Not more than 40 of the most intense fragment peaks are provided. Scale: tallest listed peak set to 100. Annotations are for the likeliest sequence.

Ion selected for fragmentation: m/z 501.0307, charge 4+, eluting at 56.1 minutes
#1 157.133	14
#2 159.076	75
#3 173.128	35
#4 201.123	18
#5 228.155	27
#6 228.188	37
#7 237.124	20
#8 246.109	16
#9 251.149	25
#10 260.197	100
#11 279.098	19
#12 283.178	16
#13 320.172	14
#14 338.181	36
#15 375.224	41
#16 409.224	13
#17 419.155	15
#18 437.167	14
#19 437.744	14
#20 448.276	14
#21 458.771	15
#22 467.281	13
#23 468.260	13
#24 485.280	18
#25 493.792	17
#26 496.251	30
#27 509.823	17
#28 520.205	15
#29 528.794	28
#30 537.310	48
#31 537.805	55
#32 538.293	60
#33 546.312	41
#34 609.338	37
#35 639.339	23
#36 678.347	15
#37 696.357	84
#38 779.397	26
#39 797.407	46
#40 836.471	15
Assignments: 260.197 y2 | 375.224 y3 | 538.293 y4 | 639.339 y5 | 320.172 y5^2 | 696.357 y6 | 797.407 y7 | 159.076 b2 | 246.109 b3 | 496.251 b5 | 609.338 b6 | 546.312 b10^2 | 678.347 y6-H2O | 779.397 y7-H2O | 437.744 b8-NH3^2 | 493.792 b9-H2O^2 | 537.310 b10-H2O^2 | 537.805 b10-NH3^2 | 468.260 a5 | 173.128 int. SL-CO | 201.123 int. SL | 251.149 int. LH | 279.098 int. YD | 283.178 int. PK[Carbamidomethyl] | 338.181 int. SLH | 437.167 int. GTYD
Plausible peptides: {"SASLHLPK[Carbamidomethyl]LSITGTYDLK": "70%"}

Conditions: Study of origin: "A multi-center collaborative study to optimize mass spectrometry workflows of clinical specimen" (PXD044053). Sample origin: Homo sapiens. Proteins were cut into peptides with trypsin. Fragmentation = HCD.